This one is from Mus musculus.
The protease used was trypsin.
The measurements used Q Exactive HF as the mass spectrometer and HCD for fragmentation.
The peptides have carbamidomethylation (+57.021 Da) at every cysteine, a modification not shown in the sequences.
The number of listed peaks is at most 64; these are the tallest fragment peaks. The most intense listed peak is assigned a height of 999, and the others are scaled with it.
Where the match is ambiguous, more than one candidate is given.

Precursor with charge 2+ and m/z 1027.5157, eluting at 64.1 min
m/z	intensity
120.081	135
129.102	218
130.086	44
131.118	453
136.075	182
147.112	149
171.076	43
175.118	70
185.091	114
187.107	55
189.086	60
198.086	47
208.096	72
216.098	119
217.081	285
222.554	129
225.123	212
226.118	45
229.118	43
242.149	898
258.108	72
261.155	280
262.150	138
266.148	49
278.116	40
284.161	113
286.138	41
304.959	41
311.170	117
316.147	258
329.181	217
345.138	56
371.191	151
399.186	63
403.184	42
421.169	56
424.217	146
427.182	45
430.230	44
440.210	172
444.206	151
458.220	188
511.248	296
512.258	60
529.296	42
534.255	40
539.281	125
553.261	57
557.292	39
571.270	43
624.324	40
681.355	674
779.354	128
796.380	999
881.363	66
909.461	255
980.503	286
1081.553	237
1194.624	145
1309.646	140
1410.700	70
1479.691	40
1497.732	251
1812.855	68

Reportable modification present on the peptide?
Yes, the following: deamidation on N13.

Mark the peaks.
y(1)-H2O+ 129.102, y(1)-NH3+ 130.086, imm Y 136.075, y(1)+ 147.112, int. ST-H2O 171.076, int. VS 187.107, int. ST 189.086, int. QS-H2O 198.086, int. QS 216.098, int. SE 217.081, b(2)-NH3+ 225.123, int. EV 229.118, b(2)+ 242.149, y(2)+ 261.155, int. IN[+0.9840]G 286.138, b(3)-H2O+ 311.170, int. SEV 316.147, b(3)+ 329.181, int. QSE 345.138, int. SEVS 403.184, y(3)+ 424.217, a(4)+ 430.230, b(4)-H2O+ 440.210, int. QSEV 444.206, b(4)+ 458.220, y(4)+ 511.248, a(5)+ 529.296, b(5)-H2O+ 539.281, b(5)+ 557.292, y(5)+ 624.324, y(6)+ 681.355, y(7)-NH3+ 779.354, y(7)+ 796.380, y(8)+ 909.461, y(9)+ 980.503, y(10)+ 1081.553, y(11)+ 1194.624, y(12)+ 1309.646, y(13)+ 1410.700, y(14)+ 1497.732, y(17)+ 1812.855

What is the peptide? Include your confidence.
LQSEVSTDLTAIN[+0.9840]GLSYNK (99%)

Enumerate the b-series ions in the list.
b2, b3, b4 and b5.